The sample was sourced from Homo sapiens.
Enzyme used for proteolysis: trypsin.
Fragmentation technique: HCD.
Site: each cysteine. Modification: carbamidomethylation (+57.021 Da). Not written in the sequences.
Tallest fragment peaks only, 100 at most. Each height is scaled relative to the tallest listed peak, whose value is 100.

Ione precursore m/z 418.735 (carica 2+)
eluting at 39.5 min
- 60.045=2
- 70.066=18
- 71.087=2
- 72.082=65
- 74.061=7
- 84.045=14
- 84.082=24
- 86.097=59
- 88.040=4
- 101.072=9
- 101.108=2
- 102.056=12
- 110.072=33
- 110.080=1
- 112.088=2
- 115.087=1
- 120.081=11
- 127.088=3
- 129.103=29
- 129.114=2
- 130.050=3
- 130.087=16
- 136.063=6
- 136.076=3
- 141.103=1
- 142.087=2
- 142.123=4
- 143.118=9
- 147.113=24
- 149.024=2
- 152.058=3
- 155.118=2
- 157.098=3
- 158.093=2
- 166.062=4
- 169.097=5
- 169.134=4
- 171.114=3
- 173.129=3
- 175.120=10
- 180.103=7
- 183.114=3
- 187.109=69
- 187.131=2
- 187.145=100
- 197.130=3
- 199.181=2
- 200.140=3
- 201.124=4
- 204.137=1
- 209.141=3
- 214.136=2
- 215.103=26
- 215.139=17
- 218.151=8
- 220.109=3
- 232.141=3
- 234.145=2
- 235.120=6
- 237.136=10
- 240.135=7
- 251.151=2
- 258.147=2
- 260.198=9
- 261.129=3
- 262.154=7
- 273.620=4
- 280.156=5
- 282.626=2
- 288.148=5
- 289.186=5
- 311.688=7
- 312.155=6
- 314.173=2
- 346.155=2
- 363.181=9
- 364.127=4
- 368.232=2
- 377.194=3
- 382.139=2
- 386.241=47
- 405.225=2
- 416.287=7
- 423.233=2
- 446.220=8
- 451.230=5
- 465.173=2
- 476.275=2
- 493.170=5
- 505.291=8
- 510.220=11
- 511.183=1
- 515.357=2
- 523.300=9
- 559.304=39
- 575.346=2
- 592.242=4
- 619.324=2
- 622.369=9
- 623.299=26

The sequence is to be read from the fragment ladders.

The precursor ion (m/z 418.735, charge 2+) has a neutral mass of 835.455 Da.

y-ion ladder, read starting at the C-terminus, from H2O plus a proton (19.018):
y1 147.113: +128.095 = K
y2 218.151: +71.038 = A
y3 289.186: +71.035 = A
y4 386.241: +97.055 = P
y5 523.300: +137.059 = H
y6 622.369: +99.069 = V
Final y -> MH+: 214.09 = possibly D + V

We read the b series from the N-terminus, starting from a proton (1.007):
b2 215.103: +214.096 = possibly D + V
b3 314.173: +99.070 = V
b4 451.230: +137.057 = H
b6 619.324: +168.094 = possibly A + P
Subtract the last b ion from the whole peptide (MH+, less water): 199.13 = possibly A + K

Partial sequence: <214.096>VHPAAK.

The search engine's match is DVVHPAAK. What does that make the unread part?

The gap of 214.096 is DV, calculated 214.095.
Total: 835.455 Da calculated, 835.455 Da from the precursor.

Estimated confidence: near certain, 99%
Annotation: immonium P = 70.07, immonium V = 72.08, immonium K-NH3 = 84.08, a1 = 88.04, immonium K = 101.11, immonium H = 110.07, y1-H2O = 129.10, y1-NH3 = 130.09, y1 = 147.11, a2 = 187.11, y2-H2O = 200.14, y2-NH3 = 201.12, b2 = 215.10, y2 = 218.15, internal PAA = 240.14, y5 2+ = 262.15, y3 = 289.19, y6 2+ = 311.69, b3 = 314.17, y4-H2O = 368.23, internal HPAA = 377.19, y4 = 386.24, internal VHPA = 405.23, a4 = 423.23, b4 = 451.23, y5 = 523.30, b6 = 619.32, y6 = 622.37